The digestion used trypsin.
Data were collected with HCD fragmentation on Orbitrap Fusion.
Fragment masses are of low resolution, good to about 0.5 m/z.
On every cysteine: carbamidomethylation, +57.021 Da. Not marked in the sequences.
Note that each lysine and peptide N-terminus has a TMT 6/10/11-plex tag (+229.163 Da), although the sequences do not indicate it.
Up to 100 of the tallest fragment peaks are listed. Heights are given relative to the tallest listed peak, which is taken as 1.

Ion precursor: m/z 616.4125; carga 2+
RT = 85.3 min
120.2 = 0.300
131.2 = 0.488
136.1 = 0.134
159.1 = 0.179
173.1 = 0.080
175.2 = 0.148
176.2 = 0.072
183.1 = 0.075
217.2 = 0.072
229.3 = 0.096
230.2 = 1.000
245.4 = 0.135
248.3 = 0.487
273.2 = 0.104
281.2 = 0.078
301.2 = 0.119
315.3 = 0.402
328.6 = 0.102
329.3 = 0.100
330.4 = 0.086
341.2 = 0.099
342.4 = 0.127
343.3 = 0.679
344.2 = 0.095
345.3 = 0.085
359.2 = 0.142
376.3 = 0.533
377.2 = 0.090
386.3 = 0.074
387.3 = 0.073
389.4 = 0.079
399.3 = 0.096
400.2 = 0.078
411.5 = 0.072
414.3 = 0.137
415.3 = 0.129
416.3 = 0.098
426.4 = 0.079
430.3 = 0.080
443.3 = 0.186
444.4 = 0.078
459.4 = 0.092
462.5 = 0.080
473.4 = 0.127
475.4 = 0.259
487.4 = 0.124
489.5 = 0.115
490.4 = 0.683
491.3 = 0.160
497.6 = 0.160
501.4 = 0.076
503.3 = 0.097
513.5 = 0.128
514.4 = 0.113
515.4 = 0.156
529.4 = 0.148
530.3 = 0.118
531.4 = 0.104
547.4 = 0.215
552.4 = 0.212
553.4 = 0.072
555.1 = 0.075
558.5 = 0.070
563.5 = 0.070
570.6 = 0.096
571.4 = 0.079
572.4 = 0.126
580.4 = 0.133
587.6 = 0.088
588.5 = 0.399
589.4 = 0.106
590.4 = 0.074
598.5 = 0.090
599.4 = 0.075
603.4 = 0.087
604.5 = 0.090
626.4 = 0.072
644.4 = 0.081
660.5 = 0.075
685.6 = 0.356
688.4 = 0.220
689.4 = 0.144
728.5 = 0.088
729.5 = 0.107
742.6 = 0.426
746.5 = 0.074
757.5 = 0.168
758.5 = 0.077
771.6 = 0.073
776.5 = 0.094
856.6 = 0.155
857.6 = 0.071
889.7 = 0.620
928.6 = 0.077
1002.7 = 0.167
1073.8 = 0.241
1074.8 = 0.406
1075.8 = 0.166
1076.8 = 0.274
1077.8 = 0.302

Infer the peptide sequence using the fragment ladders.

Given a precursor m/z of 616.4125 and a charge of 2+, the neutral mass equals 1230.810 Da.

Here is the y series, read from the C-terminus and starting from water plus a proton (19.018):
y1 376.3: +357.3 = K(+229.16)
y2 475.4: +99.1 = V
y3 588.5: +113.1 = L/I
y4 685.6: +97.1 = P
y5 742.6: +57.0 = G
y6 889.7: +147.1 = F
Spacing between the final y ion and MH+: 342.1 = L/I with the terminal +229.16

b ladder (N-terminus first), start = proton (1.007):
b1 343.3: +342.3 = L/I with the terminal +229.16
b2 490.4: +147.1 = F
b3 547.4: +57.0 = G
b4 644.4: +97.0 = P
b5 757.5: +113.1 = L/I
b6 856.6: +99.1 = V
Subtracting water and the last b ion from MH+: 357.2 = K(+229.16)

Spectrum assigned to IFGPLVK (calc. 1230.811 Da). The steps do not tell L from I, so the letters chosen there are not shown by the ladders.

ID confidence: 99%
Peak identities: y1 +K = 376.3, y2 +V = 475.4, y3 +L = 588.5, y4 +P = 685.6, y5 +G = 742.6, y6 +F = 889.7, b1 +I = 343.3, b2 +F = 490.4, b3 +G = 547.4, b4 +P = 644.4, b5 +L = 757.5, b6 +V = 856.6, b3-H2O = 529.4, b4-H2O = 626.4, a1 = 315.3, a2 = 462.5, imm F = 120.2, y1 13C = 377.2, b2 13C = 491.3, y3 13C = 589.4, b5 13C = 758.5, b6 13C = 857.6